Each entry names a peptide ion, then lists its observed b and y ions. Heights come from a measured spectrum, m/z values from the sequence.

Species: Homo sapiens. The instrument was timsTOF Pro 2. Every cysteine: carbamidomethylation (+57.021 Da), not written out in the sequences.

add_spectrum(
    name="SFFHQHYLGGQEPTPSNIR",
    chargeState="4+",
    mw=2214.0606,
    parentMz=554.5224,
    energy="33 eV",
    mzs=[293.6690, 344.1928, 402.2459, 474.2116, 489.2780, 519.2350, 530.7536, 559.2643, 586.3307, 587.7751, 647.2936, 651.8044, 687.3784, 716.3256, 764.8521, 784.3525, 784.4312, 947.4159, 1060.4999, 1117.5214, 1174.5428, 1302.6014],
    intensities=[506, 477, 302, 698, 360, 616, 785, 552, 1000, 453, 500, 518, 680, 546, 413, 372, 529, 488, 459, 395, 227, 233],
    assignment=["y_5(2+)", "y_6(2+)", "y_3", "b_7(2+)", "y_4", "b_4", "b_8(2+)", "b_9(2+)", "y_5", "b_10(2+)", "b_5", "b_11(2+)", "y_6", "b_12(2+)", "b_13(2+)", "b_6", "y_7", "b_7", "b_8", "b_9", "b_10", "b_11"]
)

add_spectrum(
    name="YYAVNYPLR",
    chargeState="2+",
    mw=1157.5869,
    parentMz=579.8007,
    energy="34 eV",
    mzs=[288.2030, 327.1339, 385.2558, 398.1711, 497.2395, 548.3191, 611.2824, 662.3621, 761.4304, 774.3457, 832.4676, 995.5309],
    intensities=[72, 136, 136, 233, 49, 217, 44, 425, 334, 45, 1000, 100],
    assignment=["y_2", "b_2", "y_3", "b_3", "b_4", "y_4", "b_5", "y_5", "y_6", "b_6", "y_7", "y_8"]
)

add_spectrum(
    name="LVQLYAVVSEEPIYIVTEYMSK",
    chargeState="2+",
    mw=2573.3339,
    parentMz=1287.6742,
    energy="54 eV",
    mzs=[341.2183, 454.3024, 528.2487, 617.3657, 657.2913, 688.4028, 758.3389, 787.4713, 857.4073, 886.5397, 973.5717, 1102.6143, 1231.6569, 1246.6388, 1343.6915, 1472.7341],
    intensities=[862, 979, 798, 936, 489, 745, 532, 1000, 447, 96, 660, 564, 787, 309, 436, 404],
    assignment=["b_3", "b_4", "y_4", "b_5", "y_5", "b_6", "y_6", "b_7", "y_7", "b_8", "b_9", "b_10", "b_11", "y_10", "y_11", "y_12"]
)

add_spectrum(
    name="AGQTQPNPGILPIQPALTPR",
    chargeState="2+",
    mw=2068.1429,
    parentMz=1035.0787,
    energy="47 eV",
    mzs=[358.1721, 486.2307, 486.3035, 654.3933, 697.3264, 782.4519, 794.3792, 851.4006, 895.5359, 964.4847, 992.5887, 1077.5687, 1105.6729, 1275.7783, 1372.8311, 1583.9268],
    intensities=[761, 615, 547, 1000, 778, 556, 573, 427, 513, 667, 171, 273, 188, 77, 94, 231],
    assignment=["b_4", "b_5", "y_4", "y_6", "b_7", "y_7", "b_8", "b_9", "y_8", "b_10", "y_9", "b_11", "y_10", "y_12", "y_13", "y_15"]
)

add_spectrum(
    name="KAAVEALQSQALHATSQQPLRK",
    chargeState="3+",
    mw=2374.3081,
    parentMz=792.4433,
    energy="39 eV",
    mzs=[370.2449, 513.3508, 549.3011, 570.3246, 583.3254, 639.8675, 641.4093, 683.4086, 760.4150, 769.4679, 782.9313, 803.9310, 856.4999, 867.9603, 903.5027, 939.0212, 957.5476, 1003.5425, 1028.5847, 1053.0768, 1088.5953, 1097.5950, 1165.6437, 1347.7379],
    intensities=[715, 423, 187, 650, 1000, 967, 545, 366, 634, 715, 626, 699, 285, 959, 203, 756, 634, 626, 455, 756, 553, 73, 333, 650],
    assignment=["b_4", "y_4", "b_11(2+)", "b_6", "y_10(2+)", "y_11(2+)", "y_5", "b_7", "b_15(2+)", "y_6", "y_14(2+)", "b_16(2+)", "y_7", "b_17(2+)", "y_16(2+)", "y_17(2+)", "y_8", "y_18(2+)", "y_9", "y_19(2+)", "y_20(2+)", "b_11", "y_10", "b_13"]
)

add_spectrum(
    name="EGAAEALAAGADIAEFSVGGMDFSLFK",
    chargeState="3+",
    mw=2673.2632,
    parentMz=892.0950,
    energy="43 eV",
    mzs=[294.1812, 407.2653, 458.1881, 494.2973, 529.2253, 641.3657, 642.3093, 713.3464, 756.3926, 784.3835, 824.4080, 841.4050, 887.4332, 912.4421, 944.4546, 981.4693, 1001.4761, 1027.4691, 1100.5444, 1140.5531, 1187.5765, 1211.5902, 1334.6449, 1340.6328, 1574.7333],
    intensities=[657, 349, 326, 390, 518, 663, 738, 360, 58, 1000, 506, 355, 297, 506, 477, 343, 762, 709, 773, 570, 477, 366, 337, 105, 250],
    assignment=["y_2", "y_3", "b_5", "y_4", "b_6", "y_5", "b_7", "b_8", "y_6", "b_9", "y_15(2+)", "b_10", "y_7", "b_11", "y_8", "y_19(2+)", "y_9", "b_12", "y_10", "b_13", "y_11", "b_14", "y_12", "b_15", "b_17"]
)

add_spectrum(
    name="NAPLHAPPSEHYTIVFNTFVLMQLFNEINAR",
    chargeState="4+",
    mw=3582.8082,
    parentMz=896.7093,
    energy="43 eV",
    mzs=[246.1561, 360.1990, 432.2221, 473.2831, 488.7642, 533.2831, 576.2833, 602.3256, 604.3202, 657.8149, 708.3387, 716.3686, 724.3900, 764.8808, 814.4150, 863.4370, 887.9492, 905.4694, 944.9706, 976.5211, 995.4945, 1069.0287, 1104.5796, 1118.5629, 1151.5592, 1175.1050, 1235.6201, 1240.6252, 1348.7042, 1393.7021, 1699.8713],
    intensities=[278, 344, 491, 465, 583, 304, 487, 348, 344, 322, 539, 257, 352, 387, 804, 152, 356, 452, 104, 1000, 730, 404, 413, 448, 283, 322, 270, 174, 209, 39, 39],
    assignment=["y_2", "y_3", "y_7(2+)", "y_4", "y_8(2+)", "b_5", "b_11(2+)", "y_5", "b_6", "b_12(2+)", "b_13(2+)", "y_6", "y_12(2+)", "b_14(2+)", "b_15(2+)", "y_7", "b_16(2+)", "y_15(2+)", "b_17(2+)", "y_8", "b_18(2+)", "b_19(2+)", "y_9", "b_20(2+)", "b_11", "b_21(2+)", "y_10", "b_22(2+)", "y_11", "y_23(2+)", "y_29(2+)"]
)